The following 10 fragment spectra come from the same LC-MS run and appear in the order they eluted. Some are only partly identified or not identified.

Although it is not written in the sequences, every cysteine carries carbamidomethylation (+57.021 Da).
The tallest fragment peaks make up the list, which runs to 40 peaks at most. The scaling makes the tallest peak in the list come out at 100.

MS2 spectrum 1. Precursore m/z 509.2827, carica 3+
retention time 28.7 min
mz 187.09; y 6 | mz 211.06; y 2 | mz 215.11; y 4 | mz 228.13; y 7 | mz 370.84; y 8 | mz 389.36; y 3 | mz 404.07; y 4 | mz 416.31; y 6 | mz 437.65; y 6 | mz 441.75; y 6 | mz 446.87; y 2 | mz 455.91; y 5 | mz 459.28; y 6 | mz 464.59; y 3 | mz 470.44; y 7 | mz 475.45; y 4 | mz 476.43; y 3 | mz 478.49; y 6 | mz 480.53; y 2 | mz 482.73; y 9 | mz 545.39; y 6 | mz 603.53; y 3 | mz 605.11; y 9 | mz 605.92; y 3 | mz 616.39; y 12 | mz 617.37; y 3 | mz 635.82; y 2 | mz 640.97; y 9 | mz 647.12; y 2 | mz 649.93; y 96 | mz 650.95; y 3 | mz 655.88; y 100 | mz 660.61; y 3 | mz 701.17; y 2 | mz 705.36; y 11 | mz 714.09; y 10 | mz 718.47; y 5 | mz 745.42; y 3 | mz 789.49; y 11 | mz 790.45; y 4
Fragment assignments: 649.93: y11++; 616.39: y5; 705.36: y12-H2O++ or y12-NH3++; 714.09: y12++; 482.73: b9-H2O++ or b9-NH3++; 640.97: y11-H2O++; 228.13: b2; 416.31: y3; 545.39: y4; 455.91: b8++; 617.37: y5 M+1; 745.42: y6
Proposed sequence: VQKLKD[Dehydrated]SEAELQR
Probability: 50%
Other possibilities: VQKLKDS[Dehydrated]EAELQR (30%); VQKLKDSE[Dehydrated]AELQR (5%)
The site of the modification is ambiguous.

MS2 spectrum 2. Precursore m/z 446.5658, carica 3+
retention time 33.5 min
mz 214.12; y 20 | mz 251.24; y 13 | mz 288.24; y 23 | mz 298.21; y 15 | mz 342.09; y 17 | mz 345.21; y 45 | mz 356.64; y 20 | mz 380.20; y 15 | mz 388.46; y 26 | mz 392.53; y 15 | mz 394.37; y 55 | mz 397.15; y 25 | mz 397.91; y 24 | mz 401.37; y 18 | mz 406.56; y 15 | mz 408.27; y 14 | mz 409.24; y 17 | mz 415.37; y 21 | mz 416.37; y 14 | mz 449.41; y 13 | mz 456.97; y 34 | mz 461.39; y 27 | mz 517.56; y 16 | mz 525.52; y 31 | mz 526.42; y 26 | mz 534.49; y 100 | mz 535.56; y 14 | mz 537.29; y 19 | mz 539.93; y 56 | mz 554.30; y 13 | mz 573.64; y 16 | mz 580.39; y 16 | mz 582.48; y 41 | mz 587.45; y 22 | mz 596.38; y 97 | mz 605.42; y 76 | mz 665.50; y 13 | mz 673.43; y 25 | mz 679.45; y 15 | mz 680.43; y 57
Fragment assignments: 534.49: y8++; 596.38: b9++; 539.93: b8++; 394.37: y9+++; 673.43: y5; 397.15: y3; 537.29: b4; 401.37: y6++; 380.20: a3 or y3-NH3; 408.27: b3; 665.50: b5
Proposed sequence: [Formyl]-ELHEKFEHLK
Probability: 85%

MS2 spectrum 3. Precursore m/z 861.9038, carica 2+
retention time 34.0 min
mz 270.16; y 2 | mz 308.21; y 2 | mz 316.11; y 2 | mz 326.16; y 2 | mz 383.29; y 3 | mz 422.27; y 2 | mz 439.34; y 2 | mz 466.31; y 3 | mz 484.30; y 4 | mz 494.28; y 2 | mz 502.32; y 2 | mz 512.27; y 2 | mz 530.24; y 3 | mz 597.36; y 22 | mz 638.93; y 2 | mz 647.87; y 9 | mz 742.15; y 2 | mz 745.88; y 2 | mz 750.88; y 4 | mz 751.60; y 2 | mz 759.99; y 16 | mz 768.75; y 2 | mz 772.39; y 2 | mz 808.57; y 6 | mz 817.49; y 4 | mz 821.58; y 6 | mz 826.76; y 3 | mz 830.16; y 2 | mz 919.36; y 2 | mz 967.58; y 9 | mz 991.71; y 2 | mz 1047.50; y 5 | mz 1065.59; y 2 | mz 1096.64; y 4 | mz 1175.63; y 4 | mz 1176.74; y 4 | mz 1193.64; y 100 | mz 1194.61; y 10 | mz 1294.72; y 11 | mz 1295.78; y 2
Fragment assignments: no assignments
Proposed sequence: no reliable match

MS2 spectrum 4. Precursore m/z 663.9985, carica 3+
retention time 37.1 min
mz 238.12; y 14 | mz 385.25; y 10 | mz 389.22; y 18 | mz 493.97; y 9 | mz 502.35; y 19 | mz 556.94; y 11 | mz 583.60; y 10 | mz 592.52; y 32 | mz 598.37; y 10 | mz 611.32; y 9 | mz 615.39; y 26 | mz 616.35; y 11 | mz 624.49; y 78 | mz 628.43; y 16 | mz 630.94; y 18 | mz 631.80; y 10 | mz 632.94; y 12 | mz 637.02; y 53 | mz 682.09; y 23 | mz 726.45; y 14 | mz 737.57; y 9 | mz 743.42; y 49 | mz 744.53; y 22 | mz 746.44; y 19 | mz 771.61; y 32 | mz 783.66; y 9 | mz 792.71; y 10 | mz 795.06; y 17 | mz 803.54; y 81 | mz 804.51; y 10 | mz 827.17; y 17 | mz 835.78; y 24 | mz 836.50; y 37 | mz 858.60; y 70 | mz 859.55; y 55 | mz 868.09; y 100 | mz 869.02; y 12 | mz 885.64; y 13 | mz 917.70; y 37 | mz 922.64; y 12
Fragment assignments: 868.09: y14++; 803.54: y13++; 624.49: y10++ or b10++; 858.60: y7; 743.42: y6 or b6; 917.70: y15++; 615.39: y5; 682.09: y11++; 502.35: y4; 746.44: y12++; 389.22: y3; 628.43: b5; 726.45: y6-NH3 or b6-NH3; 238.12: b2-H2O; 922.64: b15++; 616.35: y5 M+1; 598.37: y5-NH3; 385.25: b3; 493.97: y8++ or b8-H2O++; 737.57: y12-H2O++; 611.32: b5-NH3
Proposed sequence: [Formyl]-KVENEDM[Oxidation]NKDQILLEK
Probability: 85%

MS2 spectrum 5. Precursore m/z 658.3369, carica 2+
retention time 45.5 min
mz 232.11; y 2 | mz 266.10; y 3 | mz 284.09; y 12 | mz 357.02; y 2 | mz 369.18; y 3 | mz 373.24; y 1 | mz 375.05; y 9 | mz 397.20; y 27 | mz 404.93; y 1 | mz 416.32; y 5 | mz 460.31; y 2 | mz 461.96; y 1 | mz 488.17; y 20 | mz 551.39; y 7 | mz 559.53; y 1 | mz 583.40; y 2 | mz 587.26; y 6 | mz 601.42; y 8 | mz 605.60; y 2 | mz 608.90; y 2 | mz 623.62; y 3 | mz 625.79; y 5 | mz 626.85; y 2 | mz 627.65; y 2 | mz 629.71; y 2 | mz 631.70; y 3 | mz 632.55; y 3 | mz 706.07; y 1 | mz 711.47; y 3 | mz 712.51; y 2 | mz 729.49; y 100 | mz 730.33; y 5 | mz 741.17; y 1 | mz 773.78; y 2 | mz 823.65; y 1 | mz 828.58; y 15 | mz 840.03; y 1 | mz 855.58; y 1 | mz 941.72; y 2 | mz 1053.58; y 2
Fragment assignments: 729.49: y6; 488.17: b4; 828.58: y7; 375.05: b3; 551.39: y9++; 587.26: b5; 730.33: y6 M+1; 416.32: y3; 711.47: y6-H2O; 632.55: y5; 941.72: y8
Proposed sequence: [Formyl]-ADCLVPSEIRK
Probability: 90%

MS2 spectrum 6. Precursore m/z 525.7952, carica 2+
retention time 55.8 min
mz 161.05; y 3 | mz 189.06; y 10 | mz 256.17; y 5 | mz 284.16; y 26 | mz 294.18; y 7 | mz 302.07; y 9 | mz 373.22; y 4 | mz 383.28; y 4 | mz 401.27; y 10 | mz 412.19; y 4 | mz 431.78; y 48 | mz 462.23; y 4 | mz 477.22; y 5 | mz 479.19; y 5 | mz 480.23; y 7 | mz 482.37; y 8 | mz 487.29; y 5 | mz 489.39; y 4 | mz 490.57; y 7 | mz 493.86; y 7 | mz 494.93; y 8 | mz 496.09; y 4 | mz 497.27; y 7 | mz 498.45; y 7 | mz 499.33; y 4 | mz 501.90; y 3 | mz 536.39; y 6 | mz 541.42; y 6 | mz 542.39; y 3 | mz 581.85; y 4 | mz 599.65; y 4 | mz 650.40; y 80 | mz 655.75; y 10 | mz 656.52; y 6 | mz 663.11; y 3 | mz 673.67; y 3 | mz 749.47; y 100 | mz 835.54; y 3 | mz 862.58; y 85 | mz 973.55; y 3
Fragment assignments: 749.47: y6; 862.58: y7; 650.40: y5; 431.78: y7++; 284.16: b3-H2O; 401.27: b4; 189.06: b2; 302.07: b3; 482.37: y8++; 294.18: y2; 497.27: b5-H2O; 536.39: y4; 487.29: a5; 383.28: b4-H2O; 161.05: a2
Proposed sequence: STLVNT[Formyl]LFK
Probability: 85%

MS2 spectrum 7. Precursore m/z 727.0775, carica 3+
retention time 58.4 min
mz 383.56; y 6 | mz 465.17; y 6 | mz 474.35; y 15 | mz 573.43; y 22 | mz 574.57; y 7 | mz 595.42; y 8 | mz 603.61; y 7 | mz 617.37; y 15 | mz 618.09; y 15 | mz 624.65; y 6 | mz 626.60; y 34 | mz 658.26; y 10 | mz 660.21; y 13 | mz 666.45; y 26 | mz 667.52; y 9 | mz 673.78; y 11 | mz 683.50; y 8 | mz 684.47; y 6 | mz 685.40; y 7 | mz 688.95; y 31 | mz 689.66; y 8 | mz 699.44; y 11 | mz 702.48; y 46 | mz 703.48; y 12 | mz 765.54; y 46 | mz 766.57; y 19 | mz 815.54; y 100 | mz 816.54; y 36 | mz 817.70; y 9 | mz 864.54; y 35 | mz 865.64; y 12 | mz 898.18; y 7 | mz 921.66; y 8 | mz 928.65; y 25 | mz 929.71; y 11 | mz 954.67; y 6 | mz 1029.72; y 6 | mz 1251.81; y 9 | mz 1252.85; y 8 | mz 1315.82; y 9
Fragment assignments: 815.54: y7; 765.54: b7; 702.48: y6; 816.54: y7 M+1; 864.54: b8; 626.60: b12++; 688.95: y19+++; 666.45: b6; 928.65: y8; 573.43: y5; 766.57: b7 M+1; 474.35: y4; 617.37: b12-H2O++; 703.48: y6 M+1; 865.64: b8 M+1; 929.71: y8 M+1; 658.26: y12++; 1315.82: y12; 667.52: b6 M+1; 1251.81: b12; 921.66: b9; 595.42: b5; 1252.85: b12 M+1; 898.18: y17++; 574.57: y5 M+1; 685.40: y6-NH3; 954.67: y18++; 383.56: b7++; 1029.72: y9
Proposed sequence: DRLPLAVVGS[Formyl]NTIIEVNGKR
Probability: 65%
Other possibilities: DRLPLAVVGSNT[Formyl]IIEVNGKR (20%)
The site of the modification is ambiguous.

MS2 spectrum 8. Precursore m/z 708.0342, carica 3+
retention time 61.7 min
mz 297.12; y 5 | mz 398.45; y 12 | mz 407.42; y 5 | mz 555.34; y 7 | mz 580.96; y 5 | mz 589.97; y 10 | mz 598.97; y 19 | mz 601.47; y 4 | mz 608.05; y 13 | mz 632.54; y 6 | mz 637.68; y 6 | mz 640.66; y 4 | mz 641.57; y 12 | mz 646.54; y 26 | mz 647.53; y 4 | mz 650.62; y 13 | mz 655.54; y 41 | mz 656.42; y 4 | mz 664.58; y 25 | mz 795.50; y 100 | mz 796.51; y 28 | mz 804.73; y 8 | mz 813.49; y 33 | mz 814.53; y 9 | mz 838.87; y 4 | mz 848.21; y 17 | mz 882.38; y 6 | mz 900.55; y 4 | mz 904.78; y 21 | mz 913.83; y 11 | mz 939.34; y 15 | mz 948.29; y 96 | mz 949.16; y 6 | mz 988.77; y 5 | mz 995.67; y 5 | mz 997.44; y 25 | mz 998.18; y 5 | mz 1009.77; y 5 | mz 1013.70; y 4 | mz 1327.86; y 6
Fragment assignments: 795.50: y15-H2O++ or y7-H2O; 948.29: y18++; 655.54: b13++; 813.49: y7; 646.54: b13-H2O++; 904.78: y17++; 598.97: b12++; 848.21: y16++; 939.34: y18-H2O++ or y18-NH3++; 589.97: b12-H2O++; 814.53: y7 M+1; 804.73: y15++; 632.54: y18+++; 988.77: b19++; 297.12: b3-H2O; 407.42: y7++; 838.87: y16-H2O++; 1013.70: y9; 601.47: y5
Proposed sequence: NLSLSGHVGFD[Dehydrated]SLPDQLVNK
Probability: 30%
Other possibilities: NLSLS[Dehydrated]GHVGFDSLPDQLVNK (20%); NLSLSGHVGFDSLPD[Dehydrated]QLVNK (15%); NLSLSGHVGFDS[Dehydrated]LPDQLVNK (15%)
The site of the modification is ambiguous.

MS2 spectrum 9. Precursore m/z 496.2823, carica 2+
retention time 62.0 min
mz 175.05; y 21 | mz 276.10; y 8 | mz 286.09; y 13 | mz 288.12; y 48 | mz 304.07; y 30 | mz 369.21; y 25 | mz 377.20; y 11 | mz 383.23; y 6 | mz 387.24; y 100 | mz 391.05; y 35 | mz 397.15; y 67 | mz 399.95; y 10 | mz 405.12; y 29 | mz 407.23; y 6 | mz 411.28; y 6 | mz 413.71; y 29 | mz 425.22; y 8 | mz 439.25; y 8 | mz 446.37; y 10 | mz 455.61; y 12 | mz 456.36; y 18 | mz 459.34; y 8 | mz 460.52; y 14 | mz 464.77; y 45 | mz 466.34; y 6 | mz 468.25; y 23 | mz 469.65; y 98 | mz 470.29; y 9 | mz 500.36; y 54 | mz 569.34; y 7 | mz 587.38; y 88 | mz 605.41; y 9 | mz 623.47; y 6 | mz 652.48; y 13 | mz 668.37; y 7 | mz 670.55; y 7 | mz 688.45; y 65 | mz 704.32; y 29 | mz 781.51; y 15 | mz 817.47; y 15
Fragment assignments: 387.24: y3; 587.38: y5; 688.45: y6; 500.36: y4; 288.12: y2; 304.07: b2; 704.32: b6; 405.12: b3; 369.21: y3-H2O; 175.05: y1; 817.47: b7; 286.09: b2-H2O; 377.20: a3; 276.10: a2; 569.34: y5-H2O
Proposed sequence: [Formyl]-FQTSLVLR
Probability: 85%

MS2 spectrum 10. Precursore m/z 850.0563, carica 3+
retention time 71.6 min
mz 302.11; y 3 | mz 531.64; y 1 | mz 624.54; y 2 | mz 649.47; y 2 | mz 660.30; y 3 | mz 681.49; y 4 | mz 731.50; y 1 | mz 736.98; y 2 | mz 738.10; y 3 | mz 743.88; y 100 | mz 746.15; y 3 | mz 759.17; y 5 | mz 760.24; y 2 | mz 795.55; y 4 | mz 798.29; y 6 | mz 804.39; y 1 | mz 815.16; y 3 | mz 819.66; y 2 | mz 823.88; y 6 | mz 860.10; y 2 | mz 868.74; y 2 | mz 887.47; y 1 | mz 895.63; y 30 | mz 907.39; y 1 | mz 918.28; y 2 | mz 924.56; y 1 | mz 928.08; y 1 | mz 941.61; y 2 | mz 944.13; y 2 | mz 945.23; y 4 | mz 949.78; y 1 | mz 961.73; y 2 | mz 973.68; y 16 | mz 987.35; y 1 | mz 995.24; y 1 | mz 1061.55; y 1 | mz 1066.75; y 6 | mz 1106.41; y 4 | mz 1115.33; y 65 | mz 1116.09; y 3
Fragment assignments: 743.88: y19+++; 1115.33: y19++; 895.63: y15++; 973.68: y17++; 798.29: y20+++; 1066.75: y18++; 759.17: b6; 795.55: y13++; 945.23: y16++; 681.49: y11++; 746.15: y12++; 660.30: b5; 736.98: y12-H2O++; 760.24: b6 M+1
Proposed sequence: [Formyl]-QYPWGVAEVENGEHCDFTILR
Probability: 85%

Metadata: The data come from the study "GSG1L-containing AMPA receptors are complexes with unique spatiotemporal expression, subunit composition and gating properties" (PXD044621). The material is from Rattus norvegicus. The study characterises AMPA receptor complexes containing the auxiliary subunit GSG1L in rat brain. GSG1L-containing complexes were affinity purified from solubilized brain membranes of wild-type rats with three anti-GSG1L antibodies, with GSG1L knockout brain as negative control, and co-purified proteins were quantified by LC-MS/MS. Recorded for this sample: material: brain membranes; extract: affinity purified protein complexes, in-gel tryptic digest. Peptides were generated by digestion with trypsin. Acquired on LTQ Orbitrap Elite. Expect fragment mass errors of up to 0.5 m/z.